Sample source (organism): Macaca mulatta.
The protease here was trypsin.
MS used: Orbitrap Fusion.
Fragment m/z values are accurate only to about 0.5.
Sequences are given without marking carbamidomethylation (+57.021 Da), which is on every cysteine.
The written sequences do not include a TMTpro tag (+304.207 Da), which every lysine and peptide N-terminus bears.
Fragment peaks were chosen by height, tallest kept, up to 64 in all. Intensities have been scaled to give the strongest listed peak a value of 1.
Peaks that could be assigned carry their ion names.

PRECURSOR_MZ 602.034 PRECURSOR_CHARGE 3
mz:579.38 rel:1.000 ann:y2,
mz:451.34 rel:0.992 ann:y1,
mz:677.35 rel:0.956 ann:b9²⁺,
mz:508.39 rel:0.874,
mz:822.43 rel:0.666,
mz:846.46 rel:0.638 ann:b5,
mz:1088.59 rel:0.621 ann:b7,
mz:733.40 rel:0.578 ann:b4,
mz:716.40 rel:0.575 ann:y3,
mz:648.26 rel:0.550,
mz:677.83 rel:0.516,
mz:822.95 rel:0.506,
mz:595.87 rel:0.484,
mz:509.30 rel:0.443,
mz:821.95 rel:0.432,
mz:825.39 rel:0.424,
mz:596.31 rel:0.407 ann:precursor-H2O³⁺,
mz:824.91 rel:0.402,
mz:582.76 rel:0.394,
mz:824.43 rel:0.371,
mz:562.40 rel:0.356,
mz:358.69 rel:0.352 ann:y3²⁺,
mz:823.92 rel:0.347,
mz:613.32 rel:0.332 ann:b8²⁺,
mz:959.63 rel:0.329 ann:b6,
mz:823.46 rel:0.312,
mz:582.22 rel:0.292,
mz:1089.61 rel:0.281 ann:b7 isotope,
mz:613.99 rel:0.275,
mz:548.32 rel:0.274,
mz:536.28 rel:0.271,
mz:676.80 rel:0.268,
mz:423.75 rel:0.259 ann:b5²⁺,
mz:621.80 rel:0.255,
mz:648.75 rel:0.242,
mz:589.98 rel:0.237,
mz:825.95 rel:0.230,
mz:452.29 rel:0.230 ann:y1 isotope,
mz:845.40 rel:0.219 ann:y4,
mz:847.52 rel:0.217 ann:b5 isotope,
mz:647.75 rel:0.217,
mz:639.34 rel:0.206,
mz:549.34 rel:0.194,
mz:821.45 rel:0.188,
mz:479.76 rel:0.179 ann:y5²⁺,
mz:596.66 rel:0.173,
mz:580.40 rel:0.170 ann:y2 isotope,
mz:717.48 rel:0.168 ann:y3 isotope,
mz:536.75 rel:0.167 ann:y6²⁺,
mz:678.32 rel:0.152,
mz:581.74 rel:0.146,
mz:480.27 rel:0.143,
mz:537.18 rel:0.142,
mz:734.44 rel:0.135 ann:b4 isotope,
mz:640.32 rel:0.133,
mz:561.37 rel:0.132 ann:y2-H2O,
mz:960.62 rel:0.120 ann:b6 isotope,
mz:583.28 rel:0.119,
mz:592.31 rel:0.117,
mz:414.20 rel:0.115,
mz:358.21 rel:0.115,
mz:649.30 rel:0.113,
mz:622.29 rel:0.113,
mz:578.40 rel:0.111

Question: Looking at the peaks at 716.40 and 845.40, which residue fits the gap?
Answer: The gap comes to 129.00. The residue that fits is glutamate (E), residue mass 129.04.

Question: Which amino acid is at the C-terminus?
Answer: Lysine, K.

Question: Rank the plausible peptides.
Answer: EVTVLLEHQK (prob. 0.99)

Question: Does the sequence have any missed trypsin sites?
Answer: No.

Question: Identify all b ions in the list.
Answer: b4, b5, b6, b7, b8 and b9.

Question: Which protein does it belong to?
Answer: Desmocollin 3 (DSC3, F7DB50), residues 108 to 117; the same sequence is also encoded elsewhere (other genes: 1).

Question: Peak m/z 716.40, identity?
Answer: What appears at m/z 716.40 is y3, namely the last 3 residues (HQK), charge 1+.